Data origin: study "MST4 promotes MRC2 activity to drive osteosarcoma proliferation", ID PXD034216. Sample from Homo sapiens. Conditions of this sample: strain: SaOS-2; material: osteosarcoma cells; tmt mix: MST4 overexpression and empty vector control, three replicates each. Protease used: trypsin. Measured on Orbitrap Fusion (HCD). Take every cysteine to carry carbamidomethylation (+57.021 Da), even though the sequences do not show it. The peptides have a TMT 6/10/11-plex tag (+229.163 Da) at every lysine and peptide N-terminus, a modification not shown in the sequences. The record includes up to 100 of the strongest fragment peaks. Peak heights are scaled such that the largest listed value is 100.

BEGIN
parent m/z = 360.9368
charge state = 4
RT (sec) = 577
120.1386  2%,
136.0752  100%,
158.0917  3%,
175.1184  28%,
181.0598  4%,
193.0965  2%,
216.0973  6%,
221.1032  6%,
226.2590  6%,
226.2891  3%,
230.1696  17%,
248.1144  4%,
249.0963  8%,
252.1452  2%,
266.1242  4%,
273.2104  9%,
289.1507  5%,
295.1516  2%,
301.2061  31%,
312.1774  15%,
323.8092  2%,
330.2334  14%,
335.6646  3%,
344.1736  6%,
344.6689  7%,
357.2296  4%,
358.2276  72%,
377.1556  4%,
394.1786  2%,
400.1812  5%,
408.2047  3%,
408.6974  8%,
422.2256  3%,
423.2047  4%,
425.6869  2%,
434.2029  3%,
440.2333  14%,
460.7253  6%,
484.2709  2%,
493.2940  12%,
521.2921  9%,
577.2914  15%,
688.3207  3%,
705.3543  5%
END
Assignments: {"y1 +R": 175.12, "y2 +H": 312.18, "y3 +Q": 440.23, "y4 +H": 577.29, "y4^2": 289.15, "y5 +Q": 705.35, "y7^2 +SQ": 460.73, "b1 +A": 301.21, "b2 +G": 358.23, "b3 +Y": 521.29, "y1-NH3": 158.09, "y2-NH3": 295.15, "y3-H2O": 422.23, "y3-NH3": 423.20, "y5-NH3": 688.32, "y5-NH3^2": 344.67, "y6-NH3^2": 408.70, "a1": 273.21, "a2": 330.23, "a3": 493.29, "SQ internal": 216.10, "QH internal": 266.12, "immonium Y": 136.08, "intact tag": 230.17}
Suggested sequence: AGYSQQHQHR
Posterior probability: 99%
Molecular formula: C58[13C]4H94N21[15N]O18
Calculated mass: 1439.7221 Da
Intensity explained: 84%
From protein: DnaJ homolog subfamily B member 14 (DNAJB14, Q8TBM8)
Residues: 223-232
Organism: Homo sapiens